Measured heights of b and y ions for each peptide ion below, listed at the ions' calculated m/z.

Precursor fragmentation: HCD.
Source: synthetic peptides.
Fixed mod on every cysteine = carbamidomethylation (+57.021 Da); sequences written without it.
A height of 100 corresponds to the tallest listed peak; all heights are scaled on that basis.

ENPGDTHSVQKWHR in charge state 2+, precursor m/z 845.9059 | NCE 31
(175.119, 12) y1
(244.093, 6) b2
(312.178, 8) y2
(498.257, 11) y3
(539.289, 3) y8^2
(589.812, 22) y9^2
(626.352, 6) y4
(724.363, 100) y12^2
(754.411, 10) y5
(781.385, 9) y13^2
(853.479, 6) y6
(940.511, 15) y7
(1065.460, 3) b10
(1077.570, 7) y8
(1178.618, 10) y9
(1350.666, 3) y11
(1447.719, 6) y12

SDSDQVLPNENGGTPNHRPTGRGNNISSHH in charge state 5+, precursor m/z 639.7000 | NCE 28
(156.077, 42) y1
(203.066, 15) b2
(290.098, 4) b3
(405.125, 5) b4
(533.184, 11) b5
(594.295, 15) y16^3
(627.977, 4) y17^3
(632.252, 25) b6
(640.293, 100) b18^3
(646.984, 12) y18^3
(665.992, 32) y19^3
(694.327, 2) y6
(704.006, 33) y20^3
(745.336, 13) b7
(747.020, 13) y21^3
(785.034, 13) y22^3
(817.385, 34) y23^3
(842.389, 4) b8
(855.080, 5) y24^3
(890.939, 3) y16^2

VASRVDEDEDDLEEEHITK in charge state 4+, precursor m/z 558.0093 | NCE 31
(147.113, 27) y1
(171.113, 46) b2
(207.627, 1) b4^2
(248.160, 47) y2
(249.655, 4) y4^2
(258.145, 1) b3
(314.177, 4) y5^2
(314.674, 3) b6^2
(361.245, 22) y3
(378.698, 7) y6^2
(379.196, 4) b7^2
(414.246, 10) b4
(436.709, 7) b8^2
(443.219, 16) y7^2
(498.303, 34) y4
(499.761, 30) y8^2
(501.230, 4) b9^2
(513.314, 3) b5
(557.275, 19) y9^2
(614.788, 22) y10^2
(616.257, 8) b11^2
(627.346, 34) y5
(628.341, 24) b6
(661.292, 3) b17^3
(679.310, 6) y11^2
(686.975, 44) y17^3
(710.654, 68) y18^3
(736.823, 8) y12^2
(737.321, 6) b13^2
(756.389, 86) y6
(757.384, 45) b7
(801.344, 3) y13^2
(801.842, 2) b14^2
(872.411, 24) b8
(885.431, 100) y7
(934.893, 1) b16^2
(998.515, 18) y8
(1001.453, 5) b9
(1113.542, 13) y9
(1116.480, 3) b10
(1228.569, 9) y10
(1231.507, 10) b11

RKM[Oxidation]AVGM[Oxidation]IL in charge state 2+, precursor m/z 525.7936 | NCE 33
(132.102, 20) y1
(245.186, 42) y2
(285.203, 3) b2
(403.704, 67) b7^2
(432.239, 6) b3
(460.246, 35) b8^2
(503.276, 14) b4
(602.344, 38) b5
(659.366, 23) b6
(806.401, 100) b7
(919.485, 14) b8

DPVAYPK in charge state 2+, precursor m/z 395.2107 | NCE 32
(147.113, 10) y1
(213.087, 16) b2
(244.166, 100) y2
(312.155, 6) b3
(337.697, 19) y6^2
(383.193, 4) b4
(407.229, 19) y3
(478.266, 24) y4
(546.256, 1) b5
(577.334, 22) y5
(674.387, 2) y6

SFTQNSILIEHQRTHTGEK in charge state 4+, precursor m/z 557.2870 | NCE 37
(147.113, 100) y1
(235.108, 29) b2
(276.155, 11) y2
(333.177, 27) y3
(434.225, 40) y4
(547.279, 31) y9^2
(571.283, 14) y5
(578.257, 10) b5
(611.800, 27) y10^2
(668.342, 49) y11^2
(724.884, 90) y12^2
(781.426, 24) y13^2
(824.942, 23) y14^2
(828.429, 15) b14^2
(828.432, 15) y7
(881.963, 24) y15^2
(956.491, 15) y8
(1222.592, 12) y10
(1335.676, 16) y11

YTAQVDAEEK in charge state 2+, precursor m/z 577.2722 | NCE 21
(147.113, 3) y1
(265.118, 61) b2
(276.155, 7) y2
(336.155, 4) b3
(405.198, 3) y3
(409.698, 2) y7^2
(445.217, 16) y8^2
(464.214, 12) b4
(476.235, 7) y4
(495.741, 9) y9^2
(563.282, 8) b5
(591.262, 27) y5
(678.309, 3) b6
(690.330, 34) y6
(749.346, 1) b7
(818.389, 29) y7
(878.389, 3) b8
(889.426, 100) y8
(990.474, 17) y9
(1007.432, 2) b9

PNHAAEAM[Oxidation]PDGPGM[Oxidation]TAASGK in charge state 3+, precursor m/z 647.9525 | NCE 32
(147.113, 7) y1
(204.134, 18) y2
(212.103, 8) b2
(291.166, 28) y3
(310.643, 9) b6^2
(346.162, 80) b7^2
(349.162, 15) b3
(362.203, 18) y4
(418.203, 36) y9^2
(419.679, 32) b8^2
(420.199, 26) b4
(433.241, 17) y5
(446.713, 23) y10^2
(491.236, 20) b5
(525.719, 5) b10^2
(534.288, 21) y6
(552.753, 84) y12^2
(620.279, 33) b6
(681.324, 5) y7
(691.316, 100) b7
(738.345, 17) y8
(835.398, 35) y9
(838.351, 60) b8
(892.419, 60) y10
(1007.446, 14) y11
(1050.431, 10) b10
(1104.499, 64) y12
(1107.452, 9) b11

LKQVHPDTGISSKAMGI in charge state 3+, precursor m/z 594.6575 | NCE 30
(132.102, 21) y1
(189.123, 41) y2
(242.186, 41) b2
(320.164, 16) y3
(347.184, 12) y7^2
(370.245, 18) b3
(391.201, 14) y4
(409.730, 35) b7^2
(460.253, 13) b8^2
(469.313, 11) b4
(488.764, 34) b9^2
(519.296, 19) y5
(545.306, 39) b10^2
(588.800, 83) y12^2
(606.372, 87) b5
(657.330, 31) y13^2
(693.360, 100) y7
(696.386, 13) b13^2
(706.864, 16) y14^2
(731.904, 16) b14^2
(770.893, 86) y15^2
(797.424, 16) b15^2
(806.444, 17) y8
(825.935, 11) b16^2
(834.941, 56) y16^2
(863.466, 24) y9
(964.513, 27) y10
(976.521, 55) b9
(1079.540, 11) y11
(1176.593, 32) y12